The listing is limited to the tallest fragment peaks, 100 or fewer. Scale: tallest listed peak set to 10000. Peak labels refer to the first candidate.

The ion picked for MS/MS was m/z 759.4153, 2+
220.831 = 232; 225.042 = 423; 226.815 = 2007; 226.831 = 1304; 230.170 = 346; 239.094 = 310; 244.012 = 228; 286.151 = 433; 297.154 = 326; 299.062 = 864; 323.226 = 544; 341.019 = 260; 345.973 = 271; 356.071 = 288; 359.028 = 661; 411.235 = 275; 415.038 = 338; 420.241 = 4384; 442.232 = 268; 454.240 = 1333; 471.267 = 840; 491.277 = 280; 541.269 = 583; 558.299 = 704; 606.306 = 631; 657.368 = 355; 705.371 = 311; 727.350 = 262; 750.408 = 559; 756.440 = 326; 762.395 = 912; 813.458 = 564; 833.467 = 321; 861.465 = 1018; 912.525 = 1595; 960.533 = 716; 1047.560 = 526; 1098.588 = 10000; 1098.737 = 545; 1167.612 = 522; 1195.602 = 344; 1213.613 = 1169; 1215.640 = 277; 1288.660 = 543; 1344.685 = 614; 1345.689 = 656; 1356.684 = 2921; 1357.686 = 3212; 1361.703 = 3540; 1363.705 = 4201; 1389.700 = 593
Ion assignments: [(471.267, "y4"), (558.299, "y5 +S"), (657.368, "y6 +V"), (756.440, "y7 +V"), (813.458, "y8 +G"), (912.525, "y9 +V"), (1098.588, "y11 +GE"), (420.241, "b1 +(+304.21)-N(+0.98)"), (606.306, "b3 +GE"), (705.371, "b4 +V"), (762.395, "b5 +G"), (861.465, "b6 +V"), (960.533, "b7 +V"), (1047.560, "b8 +S"), (286.151, "y2-NH3"), (454.240, "y4-NH3"), (541.269, "y5-NH3"), (833.467, "a6"), (750.408, "parent-H2O++"), (297.154, "int PAQ")]
Matches:
1) (+304.21)-N(+0.98)GEVGVVSPAQR (confidence 99%)
Formula: C58[13C]7H109N17[15N]2O22 | Calculated monoisotopic mass: 1516.8170 Da | Mass error: -0.6 ppm | Matched intensity: 48% | Bond coverage: 7 of 11 | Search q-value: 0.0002 | Protein's organism: Bdellovibrio bacteriovorus | Observed mass: 1516.816 Da

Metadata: Digestion enzyme: trypsin. The data come from Orbitrap Fusion Lumos.